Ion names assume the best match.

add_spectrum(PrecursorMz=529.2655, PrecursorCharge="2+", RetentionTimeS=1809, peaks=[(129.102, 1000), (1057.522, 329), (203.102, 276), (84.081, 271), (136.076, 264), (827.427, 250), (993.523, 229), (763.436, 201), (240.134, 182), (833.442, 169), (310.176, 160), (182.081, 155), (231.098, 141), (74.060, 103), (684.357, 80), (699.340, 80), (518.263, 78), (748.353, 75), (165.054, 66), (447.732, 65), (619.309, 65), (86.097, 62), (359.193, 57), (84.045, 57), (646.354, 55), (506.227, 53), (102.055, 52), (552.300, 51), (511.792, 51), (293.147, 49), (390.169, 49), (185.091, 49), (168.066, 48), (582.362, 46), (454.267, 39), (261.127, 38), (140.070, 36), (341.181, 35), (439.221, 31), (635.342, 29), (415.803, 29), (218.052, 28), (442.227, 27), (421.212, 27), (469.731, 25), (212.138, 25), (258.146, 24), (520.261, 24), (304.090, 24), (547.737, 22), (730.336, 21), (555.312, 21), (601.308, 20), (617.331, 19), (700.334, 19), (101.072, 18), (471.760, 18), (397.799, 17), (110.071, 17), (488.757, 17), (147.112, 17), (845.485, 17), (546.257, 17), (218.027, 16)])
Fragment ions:
y1: 182.081
y2: 310.176
y3: 439.221
y4: 552.300
y5: 699.340
y6: 827.427
b2: 231.098
b3: 359.193
b4: 506.227
b5: 619.309
b6: 748.353
y2-NH3: 293.147
y3-H2O: 421.212
y5-CH4SO: 635.342
y6-CH4SO: 763.436
y7-H2O++: 469.731
b3-H2O: 341.181
b4-CH4SO: 442.227
b5-CH4SO: 555.312
b5-H2O: 601.308
b6-CH4SO: 684.357
b6-H2O: 730.336
a1: 74.060
a2: 203.102
parent-H2O++: 520.261
parent: 1057.522
internal-M[Oxidation]IE: 390.169
internal-EKM[Oxidation]I: 518.263
imm. E-H2O: 84.045
imm. K-NH3: 84.081
imm. L/I: 86.097
imm. E: 102.055
imm. Y: 136.076
Potential peptides: {"TEKM[Oxidation]IEKY": "99%"}
Modified residues: oxidation on M4; Error: +0.3 ppm; Intensity explained: 57%; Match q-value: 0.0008

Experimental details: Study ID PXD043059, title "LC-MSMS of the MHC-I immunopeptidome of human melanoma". Source organism: Homo sapiens. The sample: extract: MHC class I immunoprecipitated peptides. Keep in mind that nobody digested this sample with a protease before measuring it. These spectra were measured on orbitrap.